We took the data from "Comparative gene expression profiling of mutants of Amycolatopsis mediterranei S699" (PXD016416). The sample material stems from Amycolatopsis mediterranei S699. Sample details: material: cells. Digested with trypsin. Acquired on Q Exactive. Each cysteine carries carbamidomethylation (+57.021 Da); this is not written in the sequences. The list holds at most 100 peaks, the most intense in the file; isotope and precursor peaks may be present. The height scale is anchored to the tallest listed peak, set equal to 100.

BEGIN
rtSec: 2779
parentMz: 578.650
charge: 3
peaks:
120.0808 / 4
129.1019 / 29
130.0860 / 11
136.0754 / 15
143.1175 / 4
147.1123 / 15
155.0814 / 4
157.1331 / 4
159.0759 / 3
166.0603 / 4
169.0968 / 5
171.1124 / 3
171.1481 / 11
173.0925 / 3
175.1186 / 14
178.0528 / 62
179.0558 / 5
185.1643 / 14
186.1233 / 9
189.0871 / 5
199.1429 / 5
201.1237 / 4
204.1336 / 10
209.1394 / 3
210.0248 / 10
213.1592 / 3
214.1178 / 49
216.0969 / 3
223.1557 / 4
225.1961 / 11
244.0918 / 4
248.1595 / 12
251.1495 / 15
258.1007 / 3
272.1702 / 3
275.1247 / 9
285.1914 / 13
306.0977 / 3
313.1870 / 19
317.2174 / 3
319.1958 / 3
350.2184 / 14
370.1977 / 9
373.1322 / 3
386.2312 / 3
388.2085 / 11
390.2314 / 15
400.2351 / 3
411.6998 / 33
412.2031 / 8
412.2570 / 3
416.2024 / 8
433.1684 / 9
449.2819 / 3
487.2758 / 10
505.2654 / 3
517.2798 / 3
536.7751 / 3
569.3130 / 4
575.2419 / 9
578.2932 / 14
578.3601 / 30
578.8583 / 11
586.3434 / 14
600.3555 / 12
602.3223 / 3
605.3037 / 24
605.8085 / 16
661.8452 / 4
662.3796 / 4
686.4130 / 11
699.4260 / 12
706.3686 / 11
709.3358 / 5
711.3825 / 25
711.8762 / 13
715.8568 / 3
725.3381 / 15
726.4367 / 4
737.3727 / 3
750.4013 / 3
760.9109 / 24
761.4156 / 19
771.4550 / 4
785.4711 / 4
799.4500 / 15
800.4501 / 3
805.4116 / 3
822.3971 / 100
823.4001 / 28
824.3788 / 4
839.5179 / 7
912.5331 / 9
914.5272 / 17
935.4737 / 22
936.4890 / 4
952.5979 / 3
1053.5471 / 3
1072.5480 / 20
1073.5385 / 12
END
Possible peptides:
* GGVVVIHHLPGYDAATK [99%]
Intensity explained: 63%; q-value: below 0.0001; Protein's organism: Amycolatopsis mediterranei; Precursor neutral mass: 1732.928 Da
Assignments: y1-H2O 129.1019, y1-NH3 130.0860, imm. Y 136.0754, y1 147.1123, PG internal 155.0814, VV-CO internal 171.1481, AT internal 173.0925, VI-CO internal 185.1643, a3 186.1233, VV internal 199.1429, VI internal 213.1592, b3 214.1178, IH-CO internal 223.1557, y2 248.1595, IH internal 251.1495, HH internal 275.1247, a4 285.1914, b4 313.1870, y3 319.1958, VIH internal 350.2184, IHH internal 388.2085, y4 390.2314, b8++ 400.2351, y8++ 411.6998, y8++ iso1 412.2031, b5 412.2570, PGYD internal 433.1684, VVIH internal 449.2819, VIHH internal 487.2758, y5 505.2654, y10++ 536.7751, PGYDAA internal 575.2419, y11++ 605.3037, y11++ iso1 605.8085, y12++ 661.8452, y13++ 711.3825, y7 725.3381, y14++ 760.9109, y14++ iso1 761.4156, a8 771.4550, b8 799.4500, b8 iso1 800.4501, y8 822.3971, y8 iso1 823.4001, b9 912.5331, y9 935.4737, y10 1072.5480